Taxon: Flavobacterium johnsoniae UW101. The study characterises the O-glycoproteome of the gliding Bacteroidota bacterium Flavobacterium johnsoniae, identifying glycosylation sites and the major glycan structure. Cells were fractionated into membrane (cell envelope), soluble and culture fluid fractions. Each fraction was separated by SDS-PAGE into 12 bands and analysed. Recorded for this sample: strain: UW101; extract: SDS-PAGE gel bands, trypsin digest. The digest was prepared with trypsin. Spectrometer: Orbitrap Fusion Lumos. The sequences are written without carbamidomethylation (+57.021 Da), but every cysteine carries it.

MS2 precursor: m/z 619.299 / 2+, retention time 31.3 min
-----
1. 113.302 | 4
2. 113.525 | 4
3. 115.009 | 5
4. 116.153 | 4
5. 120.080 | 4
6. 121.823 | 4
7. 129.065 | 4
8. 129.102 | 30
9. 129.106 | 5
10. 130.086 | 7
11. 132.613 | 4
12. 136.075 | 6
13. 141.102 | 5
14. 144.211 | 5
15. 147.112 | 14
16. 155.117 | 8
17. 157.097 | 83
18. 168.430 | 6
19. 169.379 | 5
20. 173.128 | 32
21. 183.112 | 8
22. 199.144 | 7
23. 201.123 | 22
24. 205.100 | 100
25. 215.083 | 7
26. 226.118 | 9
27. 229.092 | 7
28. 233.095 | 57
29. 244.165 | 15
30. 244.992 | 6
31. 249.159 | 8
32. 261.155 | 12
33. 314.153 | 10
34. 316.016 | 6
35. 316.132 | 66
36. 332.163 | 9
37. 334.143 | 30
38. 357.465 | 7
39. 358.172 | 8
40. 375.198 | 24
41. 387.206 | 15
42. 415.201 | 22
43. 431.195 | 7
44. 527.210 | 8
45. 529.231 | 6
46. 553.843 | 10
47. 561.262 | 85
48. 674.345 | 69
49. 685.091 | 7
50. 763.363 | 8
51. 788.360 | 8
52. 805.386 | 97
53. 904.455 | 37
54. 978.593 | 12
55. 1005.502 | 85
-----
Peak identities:
ion	m/z
y(1) +K	147.112
y(2) +N	261.155
y(3) +N	375.198
y(5) +GE	561.262
y(6) +L	674.345
y(7) +M	805.386
y(8) +V	904.455
y(9) +T	1005.502
b(2) +TM	233.095
b(3) +T	334.143
y(1)-H2O	129.102
y(1)-NH3	130.086
y(3)-NH3	358.172
y(7)-NH3	788.360
b(2)-H2O	215.083
b(3)-H2O	316.132
b(4)-H2O	415.201
a(2)	205.100
TV-CO internal	173.128
TV-H2O internal	183.112
TV internal	201.123
NN internal	229.092
MTV-H2O internal	314.153
MTV internal	332.163
MLGE internal	431.195
Interpretation: TMTVMLGENNK
P(correct): 0.99
Modifications: none; Chemical formula: C50H88N14O18S2; Monoisotopic mass: 1236.5842 Da; Explained intensity: 75%; Organism: Flavobacterium johnsoniae; Stretches of unproven order: T1-M2, G7-E8